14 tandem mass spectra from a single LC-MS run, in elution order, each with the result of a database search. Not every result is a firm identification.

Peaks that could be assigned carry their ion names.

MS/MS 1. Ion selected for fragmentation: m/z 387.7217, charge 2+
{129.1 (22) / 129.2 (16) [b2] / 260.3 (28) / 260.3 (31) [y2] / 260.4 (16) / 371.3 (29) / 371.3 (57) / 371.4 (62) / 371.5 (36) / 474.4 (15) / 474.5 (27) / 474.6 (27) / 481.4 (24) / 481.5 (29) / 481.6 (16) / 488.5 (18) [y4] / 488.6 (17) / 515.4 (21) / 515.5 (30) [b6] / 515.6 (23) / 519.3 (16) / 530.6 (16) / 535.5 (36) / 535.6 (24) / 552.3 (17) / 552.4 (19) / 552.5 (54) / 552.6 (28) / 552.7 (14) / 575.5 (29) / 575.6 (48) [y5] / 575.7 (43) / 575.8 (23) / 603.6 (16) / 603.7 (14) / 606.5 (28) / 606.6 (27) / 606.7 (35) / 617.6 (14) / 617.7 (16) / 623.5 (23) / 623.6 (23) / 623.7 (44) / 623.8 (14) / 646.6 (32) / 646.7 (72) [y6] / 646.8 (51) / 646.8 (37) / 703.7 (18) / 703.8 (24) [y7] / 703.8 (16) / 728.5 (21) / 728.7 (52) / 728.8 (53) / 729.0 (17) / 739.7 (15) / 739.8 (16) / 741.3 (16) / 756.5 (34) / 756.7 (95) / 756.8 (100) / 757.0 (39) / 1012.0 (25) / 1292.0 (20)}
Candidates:
#1 AGASIDLK [moderate]

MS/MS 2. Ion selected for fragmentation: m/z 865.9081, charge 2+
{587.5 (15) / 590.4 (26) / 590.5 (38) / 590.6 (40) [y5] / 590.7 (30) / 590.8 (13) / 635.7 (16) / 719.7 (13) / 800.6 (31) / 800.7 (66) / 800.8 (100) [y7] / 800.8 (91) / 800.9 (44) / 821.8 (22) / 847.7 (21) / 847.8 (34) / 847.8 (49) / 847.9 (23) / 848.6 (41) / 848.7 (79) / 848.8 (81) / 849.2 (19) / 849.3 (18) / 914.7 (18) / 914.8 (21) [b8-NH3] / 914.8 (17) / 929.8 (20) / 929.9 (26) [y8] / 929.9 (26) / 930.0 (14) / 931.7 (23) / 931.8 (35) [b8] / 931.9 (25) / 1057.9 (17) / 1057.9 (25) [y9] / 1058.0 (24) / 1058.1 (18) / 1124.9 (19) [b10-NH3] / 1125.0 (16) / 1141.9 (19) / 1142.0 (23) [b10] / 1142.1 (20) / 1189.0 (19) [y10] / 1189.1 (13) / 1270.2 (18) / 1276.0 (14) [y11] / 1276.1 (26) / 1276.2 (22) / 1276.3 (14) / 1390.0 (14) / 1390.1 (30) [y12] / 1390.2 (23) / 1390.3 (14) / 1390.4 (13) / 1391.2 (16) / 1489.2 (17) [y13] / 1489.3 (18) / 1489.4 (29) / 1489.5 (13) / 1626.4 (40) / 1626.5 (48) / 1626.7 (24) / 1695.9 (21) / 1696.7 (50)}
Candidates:
#1 NQVNSMQEPISQNNK [weak]

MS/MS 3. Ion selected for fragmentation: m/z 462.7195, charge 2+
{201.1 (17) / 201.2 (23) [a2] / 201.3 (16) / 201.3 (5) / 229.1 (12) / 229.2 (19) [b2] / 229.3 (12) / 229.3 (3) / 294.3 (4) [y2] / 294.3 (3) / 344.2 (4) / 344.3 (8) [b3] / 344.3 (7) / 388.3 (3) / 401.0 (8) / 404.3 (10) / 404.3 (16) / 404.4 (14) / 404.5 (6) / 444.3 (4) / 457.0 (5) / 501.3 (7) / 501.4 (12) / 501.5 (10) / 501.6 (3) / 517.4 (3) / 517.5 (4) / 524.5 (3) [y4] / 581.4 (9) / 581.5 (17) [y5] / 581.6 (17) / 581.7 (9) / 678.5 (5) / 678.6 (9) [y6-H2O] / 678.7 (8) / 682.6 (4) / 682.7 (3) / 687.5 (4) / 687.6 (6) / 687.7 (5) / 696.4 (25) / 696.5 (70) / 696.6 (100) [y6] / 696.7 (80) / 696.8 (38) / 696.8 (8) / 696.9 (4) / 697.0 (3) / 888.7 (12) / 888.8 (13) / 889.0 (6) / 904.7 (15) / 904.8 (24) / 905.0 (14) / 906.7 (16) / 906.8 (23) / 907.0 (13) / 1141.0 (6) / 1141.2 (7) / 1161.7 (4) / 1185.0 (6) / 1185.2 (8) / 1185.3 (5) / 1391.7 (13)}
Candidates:
#1 DLDGTEFK [weak]

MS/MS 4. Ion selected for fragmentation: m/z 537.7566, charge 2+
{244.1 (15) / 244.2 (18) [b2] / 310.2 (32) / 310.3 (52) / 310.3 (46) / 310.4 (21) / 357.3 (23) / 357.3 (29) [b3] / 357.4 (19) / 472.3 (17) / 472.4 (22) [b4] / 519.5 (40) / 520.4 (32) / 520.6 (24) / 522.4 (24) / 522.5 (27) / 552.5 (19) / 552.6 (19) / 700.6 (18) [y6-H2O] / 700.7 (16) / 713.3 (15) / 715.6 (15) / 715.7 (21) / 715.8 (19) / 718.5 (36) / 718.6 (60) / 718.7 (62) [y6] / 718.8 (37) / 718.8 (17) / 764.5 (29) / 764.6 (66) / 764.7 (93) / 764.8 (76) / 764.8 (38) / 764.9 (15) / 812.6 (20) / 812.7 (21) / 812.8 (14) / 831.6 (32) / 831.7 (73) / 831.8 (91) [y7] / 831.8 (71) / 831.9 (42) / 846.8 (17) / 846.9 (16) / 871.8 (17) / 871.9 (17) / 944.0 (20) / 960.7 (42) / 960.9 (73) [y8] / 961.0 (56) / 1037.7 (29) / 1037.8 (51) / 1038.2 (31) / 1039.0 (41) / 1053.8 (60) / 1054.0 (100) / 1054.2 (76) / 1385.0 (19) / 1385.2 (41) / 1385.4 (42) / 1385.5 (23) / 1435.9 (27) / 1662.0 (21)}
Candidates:
#1 NEIDEAIDR [weak]

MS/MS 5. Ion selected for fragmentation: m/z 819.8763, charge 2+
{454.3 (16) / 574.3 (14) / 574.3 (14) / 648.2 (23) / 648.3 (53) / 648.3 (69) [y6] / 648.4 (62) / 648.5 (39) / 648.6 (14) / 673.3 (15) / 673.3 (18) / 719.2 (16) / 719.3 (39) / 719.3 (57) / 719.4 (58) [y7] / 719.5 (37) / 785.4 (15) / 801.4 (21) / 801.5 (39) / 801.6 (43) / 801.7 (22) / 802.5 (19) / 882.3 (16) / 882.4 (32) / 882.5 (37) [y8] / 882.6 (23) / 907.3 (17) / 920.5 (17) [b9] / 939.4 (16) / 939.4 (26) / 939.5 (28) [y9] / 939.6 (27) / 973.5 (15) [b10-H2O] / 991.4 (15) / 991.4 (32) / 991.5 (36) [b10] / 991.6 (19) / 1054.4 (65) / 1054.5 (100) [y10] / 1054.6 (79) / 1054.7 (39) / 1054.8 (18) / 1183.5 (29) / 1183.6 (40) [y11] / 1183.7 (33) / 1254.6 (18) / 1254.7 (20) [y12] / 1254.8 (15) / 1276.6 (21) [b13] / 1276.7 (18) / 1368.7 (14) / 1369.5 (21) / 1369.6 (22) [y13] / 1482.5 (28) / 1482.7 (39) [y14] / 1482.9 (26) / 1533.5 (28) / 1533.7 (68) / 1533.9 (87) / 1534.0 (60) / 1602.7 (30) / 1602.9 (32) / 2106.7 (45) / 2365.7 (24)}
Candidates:
#1 GVIDAEN[Deamidated]GYAN[Deamidated]GISEK [very strong]
Theoretical neutral mass: 1637.7421 Da

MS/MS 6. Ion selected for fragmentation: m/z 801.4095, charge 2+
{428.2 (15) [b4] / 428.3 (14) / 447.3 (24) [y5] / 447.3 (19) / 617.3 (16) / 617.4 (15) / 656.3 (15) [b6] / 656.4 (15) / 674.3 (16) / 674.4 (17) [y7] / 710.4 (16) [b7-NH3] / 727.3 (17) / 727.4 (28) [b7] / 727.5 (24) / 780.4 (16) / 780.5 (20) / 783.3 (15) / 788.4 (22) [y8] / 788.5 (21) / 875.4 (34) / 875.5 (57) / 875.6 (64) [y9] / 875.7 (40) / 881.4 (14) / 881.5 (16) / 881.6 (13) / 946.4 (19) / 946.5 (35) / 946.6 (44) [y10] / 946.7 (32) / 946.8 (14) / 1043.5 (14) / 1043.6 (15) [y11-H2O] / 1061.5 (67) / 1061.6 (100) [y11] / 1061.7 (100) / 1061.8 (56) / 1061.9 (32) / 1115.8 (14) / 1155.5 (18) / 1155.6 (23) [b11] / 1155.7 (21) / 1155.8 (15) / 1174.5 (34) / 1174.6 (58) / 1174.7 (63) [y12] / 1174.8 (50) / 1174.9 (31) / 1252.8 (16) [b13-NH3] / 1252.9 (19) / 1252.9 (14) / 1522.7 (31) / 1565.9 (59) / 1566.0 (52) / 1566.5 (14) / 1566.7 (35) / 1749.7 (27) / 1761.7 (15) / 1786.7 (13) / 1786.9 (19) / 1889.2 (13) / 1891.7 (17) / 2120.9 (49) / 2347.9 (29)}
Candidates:
#1 ANEIIDASNNIGGSVK [strong]
Theoretical neutral mass: 1600.8057 Da
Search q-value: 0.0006
Specificity: one end was not made by the enzyme

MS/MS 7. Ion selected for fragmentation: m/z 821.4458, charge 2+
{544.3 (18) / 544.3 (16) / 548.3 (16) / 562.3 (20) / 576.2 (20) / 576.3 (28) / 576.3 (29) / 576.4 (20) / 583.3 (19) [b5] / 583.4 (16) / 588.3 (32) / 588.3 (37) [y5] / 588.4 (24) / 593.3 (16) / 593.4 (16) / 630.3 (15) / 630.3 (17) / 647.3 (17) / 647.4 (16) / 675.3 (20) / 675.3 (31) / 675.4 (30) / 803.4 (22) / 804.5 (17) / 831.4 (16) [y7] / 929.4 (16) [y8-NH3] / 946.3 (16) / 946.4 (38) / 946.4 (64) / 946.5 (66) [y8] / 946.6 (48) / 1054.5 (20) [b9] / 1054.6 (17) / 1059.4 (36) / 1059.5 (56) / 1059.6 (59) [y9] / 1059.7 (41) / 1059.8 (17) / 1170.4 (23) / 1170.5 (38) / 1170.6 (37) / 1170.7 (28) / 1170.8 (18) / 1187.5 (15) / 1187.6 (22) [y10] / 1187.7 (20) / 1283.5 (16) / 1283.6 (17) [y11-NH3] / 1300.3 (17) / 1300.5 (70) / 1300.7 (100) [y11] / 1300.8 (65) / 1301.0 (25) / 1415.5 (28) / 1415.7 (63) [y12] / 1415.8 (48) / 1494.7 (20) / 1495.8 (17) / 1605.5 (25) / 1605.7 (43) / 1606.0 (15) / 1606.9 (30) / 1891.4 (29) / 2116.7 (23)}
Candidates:
#1 LLN[Deamidated]LQIDQDKNQAK [very strong]
Theoretical neutral mass: 1640.8733 Da
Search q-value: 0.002

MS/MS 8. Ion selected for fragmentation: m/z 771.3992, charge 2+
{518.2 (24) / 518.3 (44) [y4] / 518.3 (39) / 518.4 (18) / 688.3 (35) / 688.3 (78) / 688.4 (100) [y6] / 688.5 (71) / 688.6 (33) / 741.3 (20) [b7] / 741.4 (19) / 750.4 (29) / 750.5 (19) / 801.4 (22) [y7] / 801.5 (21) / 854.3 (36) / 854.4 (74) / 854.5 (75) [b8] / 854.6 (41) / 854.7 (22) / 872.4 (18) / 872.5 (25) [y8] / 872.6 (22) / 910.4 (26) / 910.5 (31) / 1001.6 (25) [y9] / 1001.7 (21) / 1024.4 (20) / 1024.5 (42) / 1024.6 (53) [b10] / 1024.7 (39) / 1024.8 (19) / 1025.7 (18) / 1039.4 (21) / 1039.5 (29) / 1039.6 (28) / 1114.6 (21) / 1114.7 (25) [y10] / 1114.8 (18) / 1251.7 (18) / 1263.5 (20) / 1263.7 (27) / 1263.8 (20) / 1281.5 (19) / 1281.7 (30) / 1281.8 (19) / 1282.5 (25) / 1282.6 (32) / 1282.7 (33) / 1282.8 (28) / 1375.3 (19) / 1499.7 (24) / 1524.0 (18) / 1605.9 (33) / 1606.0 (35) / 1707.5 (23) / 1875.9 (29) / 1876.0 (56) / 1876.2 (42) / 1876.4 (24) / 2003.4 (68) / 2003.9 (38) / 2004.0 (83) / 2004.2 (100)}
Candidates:
#1 DPSQIEAIGITNQR [strong]
Theoretical neutral mass: 1540.7845 Da
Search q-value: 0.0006
Specificity: one end was not made by the enzyme

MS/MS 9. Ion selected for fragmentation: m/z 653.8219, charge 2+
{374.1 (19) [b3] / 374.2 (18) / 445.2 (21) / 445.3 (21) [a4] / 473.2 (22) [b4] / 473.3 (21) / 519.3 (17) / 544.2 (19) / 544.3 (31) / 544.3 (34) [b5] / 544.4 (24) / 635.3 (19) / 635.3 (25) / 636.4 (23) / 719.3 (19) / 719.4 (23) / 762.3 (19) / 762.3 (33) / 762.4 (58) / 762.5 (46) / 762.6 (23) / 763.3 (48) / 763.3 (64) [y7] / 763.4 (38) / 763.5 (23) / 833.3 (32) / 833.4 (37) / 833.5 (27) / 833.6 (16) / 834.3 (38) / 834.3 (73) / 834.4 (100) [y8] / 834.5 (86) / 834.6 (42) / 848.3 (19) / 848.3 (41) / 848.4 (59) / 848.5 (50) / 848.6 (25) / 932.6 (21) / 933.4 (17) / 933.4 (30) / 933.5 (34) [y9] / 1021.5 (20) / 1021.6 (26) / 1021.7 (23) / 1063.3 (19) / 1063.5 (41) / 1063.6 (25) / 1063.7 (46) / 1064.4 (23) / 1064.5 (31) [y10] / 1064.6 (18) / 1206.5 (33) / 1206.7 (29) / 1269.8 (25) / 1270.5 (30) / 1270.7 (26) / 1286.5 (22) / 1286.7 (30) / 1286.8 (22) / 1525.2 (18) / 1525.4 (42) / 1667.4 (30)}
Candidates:
#1 LEMVAGN[Deamidated]AEIMK [weak]

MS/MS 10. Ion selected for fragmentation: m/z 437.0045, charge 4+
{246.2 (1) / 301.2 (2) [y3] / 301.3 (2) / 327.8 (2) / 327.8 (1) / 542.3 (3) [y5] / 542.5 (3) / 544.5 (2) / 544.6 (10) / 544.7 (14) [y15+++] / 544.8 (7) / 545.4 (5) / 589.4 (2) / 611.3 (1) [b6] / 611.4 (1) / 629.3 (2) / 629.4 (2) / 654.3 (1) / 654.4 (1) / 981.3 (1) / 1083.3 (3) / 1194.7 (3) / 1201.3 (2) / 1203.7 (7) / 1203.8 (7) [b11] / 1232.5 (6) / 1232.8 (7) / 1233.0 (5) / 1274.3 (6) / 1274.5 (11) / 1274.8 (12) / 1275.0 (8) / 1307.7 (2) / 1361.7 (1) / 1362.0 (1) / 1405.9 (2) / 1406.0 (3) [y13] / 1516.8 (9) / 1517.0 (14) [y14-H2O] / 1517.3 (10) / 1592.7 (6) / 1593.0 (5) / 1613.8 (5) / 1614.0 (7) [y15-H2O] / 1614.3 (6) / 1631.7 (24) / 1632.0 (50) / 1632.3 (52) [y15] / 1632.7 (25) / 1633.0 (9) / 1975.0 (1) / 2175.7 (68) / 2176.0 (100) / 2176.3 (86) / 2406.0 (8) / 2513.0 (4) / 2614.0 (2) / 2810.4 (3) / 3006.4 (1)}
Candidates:
#1 IPEGTLLHNVELKPGK [very weak]

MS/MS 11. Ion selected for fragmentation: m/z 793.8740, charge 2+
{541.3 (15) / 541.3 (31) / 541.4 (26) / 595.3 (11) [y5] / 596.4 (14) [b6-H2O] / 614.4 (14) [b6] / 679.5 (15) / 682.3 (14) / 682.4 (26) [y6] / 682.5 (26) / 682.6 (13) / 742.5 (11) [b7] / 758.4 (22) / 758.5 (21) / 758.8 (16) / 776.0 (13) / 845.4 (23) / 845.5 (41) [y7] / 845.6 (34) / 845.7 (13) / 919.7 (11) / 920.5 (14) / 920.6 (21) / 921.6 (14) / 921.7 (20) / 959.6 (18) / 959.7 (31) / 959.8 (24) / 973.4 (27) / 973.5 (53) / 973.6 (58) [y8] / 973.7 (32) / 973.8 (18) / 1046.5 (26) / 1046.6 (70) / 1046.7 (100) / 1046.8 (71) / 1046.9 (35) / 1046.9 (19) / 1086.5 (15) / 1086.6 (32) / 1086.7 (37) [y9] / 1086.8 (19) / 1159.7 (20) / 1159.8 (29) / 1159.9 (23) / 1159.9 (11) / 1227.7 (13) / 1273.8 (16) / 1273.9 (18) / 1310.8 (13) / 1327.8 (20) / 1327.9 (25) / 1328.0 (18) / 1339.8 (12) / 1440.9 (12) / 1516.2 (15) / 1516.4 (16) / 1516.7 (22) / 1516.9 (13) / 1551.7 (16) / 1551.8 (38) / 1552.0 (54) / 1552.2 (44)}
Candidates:
#1 GTNDLIQYSFASDR [weak]

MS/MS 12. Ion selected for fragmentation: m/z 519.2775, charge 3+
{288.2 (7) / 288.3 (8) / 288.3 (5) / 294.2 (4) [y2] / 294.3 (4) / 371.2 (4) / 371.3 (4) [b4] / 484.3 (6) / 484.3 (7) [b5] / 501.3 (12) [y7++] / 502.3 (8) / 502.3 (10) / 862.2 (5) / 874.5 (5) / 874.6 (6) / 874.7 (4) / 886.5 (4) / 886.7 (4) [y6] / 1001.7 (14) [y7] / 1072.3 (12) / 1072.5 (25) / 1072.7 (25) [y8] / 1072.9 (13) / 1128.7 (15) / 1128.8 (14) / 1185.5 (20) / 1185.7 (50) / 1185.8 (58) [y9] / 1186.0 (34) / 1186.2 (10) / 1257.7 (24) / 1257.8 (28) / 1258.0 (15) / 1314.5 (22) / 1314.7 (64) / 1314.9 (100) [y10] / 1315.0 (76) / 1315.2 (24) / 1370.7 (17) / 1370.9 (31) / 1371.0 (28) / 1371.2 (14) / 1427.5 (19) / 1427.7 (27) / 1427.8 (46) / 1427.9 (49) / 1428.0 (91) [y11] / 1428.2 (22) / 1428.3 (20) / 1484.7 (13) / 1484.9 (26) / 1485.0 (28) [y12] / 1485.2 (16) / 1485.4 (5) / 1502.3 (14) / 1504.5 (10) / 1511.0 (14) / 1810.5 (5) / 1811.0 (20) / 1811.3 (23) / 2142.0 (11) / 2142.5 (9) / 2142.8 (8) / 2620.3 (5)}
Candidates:
#1 AGLELADYFK[Carbamidomethyl]PFK [very weak]
#2 AGLELAD[Carbamidomethyl]YFKPFK [very weak]
Too few site-determining ions to place the modification firmly.

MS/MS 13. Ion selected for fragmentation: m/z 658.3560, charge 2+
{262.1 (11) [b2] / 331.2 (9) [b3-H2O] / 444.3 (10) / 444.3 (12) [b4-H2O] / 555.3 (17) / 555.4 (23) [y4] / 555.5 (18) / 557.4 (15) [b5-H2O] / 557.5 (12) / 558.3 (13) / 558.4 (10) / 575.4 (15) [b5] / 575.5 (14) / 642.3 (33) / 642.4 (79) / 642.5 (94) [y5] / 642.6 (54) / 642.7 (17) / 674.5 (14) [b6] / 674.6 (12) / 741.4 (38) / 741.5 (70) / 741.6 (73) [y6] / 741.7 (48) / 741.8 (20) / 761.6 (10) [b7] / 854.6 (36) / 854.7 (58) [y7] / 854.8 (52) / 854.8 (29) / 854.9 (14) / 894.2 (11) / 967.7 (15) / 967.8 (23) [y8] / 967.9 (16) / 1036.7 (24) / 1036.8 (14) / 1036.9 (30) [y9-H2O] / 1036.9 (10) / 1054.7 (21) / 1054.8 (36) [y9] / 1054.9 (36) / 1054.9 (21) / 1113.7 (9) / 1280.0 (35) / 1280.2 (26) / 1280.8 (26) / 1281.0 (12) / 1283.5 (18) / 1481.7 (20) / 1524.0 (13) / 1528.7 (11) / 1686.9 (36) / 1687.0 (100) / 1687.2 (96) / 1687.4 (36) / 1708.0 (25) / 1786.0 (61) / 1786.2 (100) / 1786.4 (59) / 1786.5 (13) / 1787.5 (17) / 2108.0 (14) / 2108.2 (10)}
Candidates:
#1 FNSLLVSFFNK [strong]
Theoretical neutral mass: 1314.6972 Da
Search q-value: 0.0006
Specificity: one end was not made by the enzyme

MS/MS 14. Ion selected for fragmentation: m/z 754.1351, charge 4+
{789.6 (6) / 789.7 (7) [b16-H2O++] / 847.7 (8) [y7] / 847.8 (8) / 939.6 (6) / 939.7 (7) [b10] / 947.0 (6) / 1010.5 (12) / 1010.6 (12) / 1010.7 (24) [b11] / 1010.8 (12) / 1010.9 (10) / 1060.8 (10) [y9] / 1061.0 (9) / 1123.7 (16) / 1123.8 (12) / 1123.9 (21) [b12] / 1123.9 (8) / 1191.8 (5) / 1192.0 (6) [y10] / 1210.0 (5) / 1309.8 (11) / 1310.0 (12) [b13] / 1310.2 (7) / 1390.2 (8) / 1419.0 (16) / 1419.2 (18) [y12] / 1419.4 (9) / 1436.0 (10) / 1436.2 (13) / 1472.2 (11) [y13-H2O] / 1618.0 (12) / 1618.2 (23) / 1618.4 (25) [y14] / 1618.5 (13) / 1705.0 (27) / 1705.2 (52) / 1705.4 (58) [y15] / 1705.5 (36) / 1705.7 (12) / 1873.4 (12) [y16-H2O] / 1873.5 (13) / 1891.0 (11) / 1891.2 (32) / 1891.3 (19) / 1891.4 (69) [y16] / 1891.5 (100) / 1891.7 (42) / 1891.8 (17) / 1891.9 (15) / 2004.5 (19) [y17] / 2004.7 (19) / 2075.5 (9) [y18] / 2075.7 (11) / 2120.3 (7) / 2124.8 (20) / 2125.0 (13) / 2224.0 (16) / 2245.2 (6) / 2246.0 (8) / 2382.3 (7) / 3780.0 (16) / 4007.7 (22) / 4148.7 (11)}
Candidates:
#1 VAGEHGDSSVAIWSQANIMGRPILDYVK [strong]
Theoretical neutral mass: 3012.5127 Da
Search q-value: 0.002
Specificity: one end was not made by the enzyme

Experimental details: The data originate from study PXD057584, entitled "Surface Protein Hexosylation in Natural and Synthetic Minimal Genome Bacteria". Species in the dataset: Mycoplasmoides genitalium G37 and Mycoplasma mycoides subsp. capri str. GM12. Sample conditions: strain: JCVI-Syn3A; material: membrane-enriched cell fraction; genotype: synthetic minimal genome; medium: SP4 medium with 3 mg/mL maltose; time: stationary phase; extract: trypsin/Lys-C digest, C18 cleanup. Protease for the digest: trypsin. Which instrument? LTQ Orbitrap Velos Pro. The fragment scans are low resolution (about ±0.5 m/z).